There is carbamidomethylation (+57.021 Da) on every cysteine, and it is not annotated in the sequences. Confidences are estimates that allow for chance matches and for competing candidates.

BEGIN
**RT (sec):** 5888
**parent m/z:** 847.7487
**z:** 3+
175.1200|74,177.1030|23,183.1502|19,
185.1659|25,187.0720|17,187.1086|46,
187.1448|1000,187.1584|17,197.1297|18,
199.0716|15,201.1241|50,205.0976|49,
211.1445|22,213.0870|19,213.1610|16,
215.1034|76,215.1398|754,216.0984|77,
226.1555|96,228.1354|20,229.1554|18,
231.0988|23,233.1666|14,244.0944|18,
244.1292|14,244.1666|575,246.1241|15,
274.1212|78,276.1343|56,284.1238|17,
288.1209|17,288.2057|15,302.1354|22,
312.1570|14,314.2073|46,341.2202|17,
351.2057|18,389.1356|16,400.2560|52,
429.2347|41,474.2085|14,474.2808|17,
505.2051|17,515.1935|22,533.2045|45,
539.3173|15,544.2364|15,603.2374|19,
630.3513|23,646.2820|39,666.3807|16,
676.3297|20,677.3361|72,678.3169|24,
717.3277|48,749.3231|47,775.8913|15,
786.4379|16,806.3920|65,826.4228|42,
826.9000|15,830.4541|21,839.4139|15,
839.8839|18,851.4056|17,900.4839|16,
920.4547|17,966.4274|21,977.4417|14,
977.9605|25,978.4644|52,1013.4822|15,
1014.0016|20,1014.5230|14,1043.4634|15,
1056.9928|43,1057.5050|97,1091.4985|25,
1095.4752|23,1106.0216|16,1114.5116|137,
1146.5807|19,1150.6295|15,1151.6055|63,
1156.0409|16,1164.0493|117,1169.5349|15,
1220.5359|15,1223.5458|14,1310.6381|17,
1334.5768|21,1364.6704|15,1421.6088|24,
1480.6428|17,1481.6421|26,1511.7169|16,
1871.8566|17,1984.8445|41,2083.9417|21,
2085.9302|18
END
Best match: TLVDSADDLTEACHLNGVTEGVPK (0.99)
Molecular formula: C106H173N29O41S
Precursor mass error: +7.0 ppm
Matched intensity: 67%
Bonds covered: 14 of 23
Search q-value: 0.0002
From protein: Uncharacterized protein (NEMVEDRAFT_v1g223229, A7T734)
Protein's organism: Nematostella vectensis
Precursor neutral mass: 2540.224 Da
Peak assignments: a2 187.1448 | b2 215.1398 | y2 244.1666 | y21^2 1114.5116 | y22^2 1164.0493 | y2-18 226.1555 | int. VD 215.1034 | y15^2 806.3920 | y4 400.2560 | y18^2 M+1 978.4644 | int. VT 201.1241 | int. VD-28 187.1086 | b3 314.2073 | y20^2 1056.9928 | b4 429.2347 | b21-17^2 1091.4985 | y18^2 977.9605 | int. LV-28 185.1659 | y6 630.3513 | int. TE 231.0988 | int. VDS 302.1354 | int. LN 228.1354 | int. TE-18 213.0870 | b2-18 197.1297 | int. VDS-18 284.1238 | y17^2 920.4547 | int. TEG 288.1209 | int. AD 187.0720 | y12 1310.6381 | int. LV 213.1610 | y9 900.4839 | y8 786.4379 | y11 1150.6295 | y13-17 1364.6704 | y19^2 1013.4822

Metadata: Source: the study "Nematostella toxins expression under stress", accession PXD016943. The analysed material came from Nematostella vectensis. The study asks how abiotic stress affects venom (toxin) production in the sea anemone Nematostella vectensis from populations along a latitudinal cline. For proteomics, female polyps from a Massachusetts and a North Carolina population were exposed to a combined stress (heat, salinity, UV) or kept at control conditions, and their proteomes were compared by label-free quantification, with control and stress samples run in pairs and technical triplicates. Sample conditions: material: whole polyps (3 females pooled); strain: North Carolina population; treatment: control (20 °C, normal conditions). The proteins were cleaved with trypsin. Fragmentation was carried out by HCD, with Q Exactive as the instrument.